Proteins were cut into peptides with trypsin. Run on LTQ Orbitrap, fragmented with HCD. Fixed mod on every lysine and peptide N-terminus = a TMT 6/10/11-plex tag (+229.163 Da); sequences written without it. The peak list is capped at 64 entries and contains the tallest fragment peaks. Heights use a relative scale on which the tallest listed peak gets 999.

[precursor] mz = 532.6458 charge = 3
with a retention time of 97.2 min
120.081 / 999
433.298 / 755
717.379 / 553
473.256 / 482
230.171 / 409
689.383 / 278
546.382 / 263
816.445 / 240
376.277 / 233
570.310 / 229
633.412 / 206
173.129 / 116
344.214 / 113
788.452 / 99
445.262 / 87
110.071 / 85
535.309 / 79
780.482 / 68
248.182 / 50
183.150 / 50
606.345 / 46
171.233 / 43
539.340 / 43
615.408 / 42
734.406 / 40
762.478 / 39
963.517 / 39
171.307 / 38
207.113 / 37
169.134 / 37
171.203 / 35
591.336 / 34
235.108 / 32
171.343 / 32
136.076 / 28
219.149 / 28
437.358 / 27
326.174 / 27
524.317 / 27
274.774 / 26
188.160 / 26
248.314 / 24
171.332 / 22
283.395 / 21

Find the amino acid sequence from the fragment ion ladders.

The neutral mass of the precursor (m/z 532.6458, 3+) is 1594.916 Da.

Beginning at water plus a proton (19.018), read the y ions from the C-terminus:
y1 376.277: +357.259 = K(+229.16)
y2 433.298: +57.021 = G
y3 546.382: +113.084 = L/I
y4 633.412: +87.030 = S
y5 780.482: +147.070 = F
Whole peptide (MH+) minus the last y ion: 815.44 = a gap that this step does not resolve

b series, read from the N-terminus, beginning at a proton (1.007):
b1 344.214: +343.207 = N with the terminal +229.16
b2 473.256: +129.042 = E
b3 570.310: +97.054 = P
b4 717.379: +147.069 = F
b5 816.445: +99.066 = V
b6 963.517: +147.072 = F

The assignment is NEPFVFSLGK, and calculation gives its mass as 1594.912 Da. The ladders do not distinguish L from I.

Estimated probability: 0.99
Assignments:
120.081	imm. F
207.113	internal FS-CO
230.171	intact tag
235.108	internal FS
344.214	b1
376.277	y1
433.298	y2
445.262	a2
473.256	b2
546.382	y3
570.310	b3
615.408	y4-H2O
633.412	y4
689.383	a4
717.379	b4
762.478	y5-H2O
780.482	y5
788.452	a5
816.445	b5
963.517	b6